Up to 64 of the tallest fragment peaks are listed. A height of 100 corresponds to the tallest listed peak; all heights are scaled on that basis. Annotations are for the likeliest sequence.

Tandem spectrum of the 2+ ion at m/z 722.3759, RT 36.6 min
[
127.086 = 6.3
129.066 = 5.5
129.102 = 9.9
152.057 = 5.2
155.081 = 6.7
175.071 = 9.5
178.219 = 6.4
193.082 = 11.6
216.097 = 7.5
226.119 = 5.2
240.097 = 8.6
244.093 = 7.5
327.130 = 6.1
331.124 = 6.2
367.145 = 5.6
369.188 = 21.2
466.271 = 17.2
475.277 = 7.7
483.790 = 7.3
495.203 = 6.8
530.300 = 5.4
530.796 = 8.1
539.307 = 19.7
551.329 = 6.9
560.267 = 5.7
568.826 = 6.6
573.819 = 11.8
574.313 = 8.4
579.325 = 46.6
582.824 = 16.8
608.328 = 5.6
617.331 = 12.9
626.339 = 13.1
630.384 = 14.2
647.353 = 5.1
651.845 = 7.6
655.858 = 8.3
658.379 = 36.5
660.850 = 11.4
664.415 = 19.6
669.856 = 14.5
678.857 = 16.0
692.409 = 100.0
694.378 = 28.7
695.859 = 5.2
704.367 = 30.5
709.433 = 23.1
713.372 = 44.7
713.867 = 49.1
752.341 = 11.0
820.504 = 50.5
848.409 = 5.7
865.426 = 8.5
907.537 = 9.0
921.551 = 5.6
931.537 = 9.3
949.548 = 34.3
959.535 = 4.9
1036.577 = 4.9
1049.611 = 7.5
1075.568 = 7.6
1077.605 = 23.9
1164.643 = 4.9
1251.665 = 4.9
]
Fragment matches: y2-H2O = 175.071 | y2 = 193.082 | QS internal = 216.097 | y4 = 367.145 | b3 = 369.188 | b8-H2O^2+ = 466.271 | b8^2+ = 475.277 | y5 = 495.203 | b9-H2O^2+ = 530.300 | b9-NH3^2+ = 530.796 | b9^2+ = 539.307 | a5 = 551.329 | b10-H2O^2+ = 573.819 | b10-NH3^2+ = 574.313 | b5 = 579.325 | b10^2+ = 582.824 | b11-H2O^2+ = 617.331 | b11^2+ = 626.339 | b12-H2O^2+ = 660.850 | a6 = 664.415 | b12^2+ = 669.856 | b6 = 692.409 | precursor-H2O^2+ = 713.372 | precursor-NH3^2+ = 713.867 | y7 = 752.341 | b7 = 820.504 | y8 = 865.426 | a8 = 921.551 | b8-H2O = 931.537 | b8 = 949.548 | a9 = 1049.611 | y10 = 1075.568 | b9 = 1077.605 | b10 = 1164.643 | b11 = 1251.665
ID: (pyro)-QTRPILKEQSSSS
Match confidence: almost certain
Molecular formula: C60H102N18O23; Theoretical neutral mass: 1442.7365 Da; Precursor mass error: +0.5 ppm; Matched intensity: 68%; Backbone bonds with an ion: 9 of 12; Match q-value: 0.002; Source protein: Keratin, type I cytoskeletal 16 (KRT16, P08779); Organism: Homo sapiens; Measured neutral mass: 1442.737 Da; Residues whose order the peaks leave open: Q1-R3, P4-I5

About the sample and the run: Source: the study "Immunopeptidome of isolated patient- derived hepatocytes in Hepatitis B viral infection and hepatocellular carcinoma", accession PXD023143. The analysed material came from Homo sapiens. Experimental condition: extract: HLA-I bound peptides (immunoprecipitation). No protease was added before measurement. Acquisition: HCD on Orbitrap Fusion Lumos.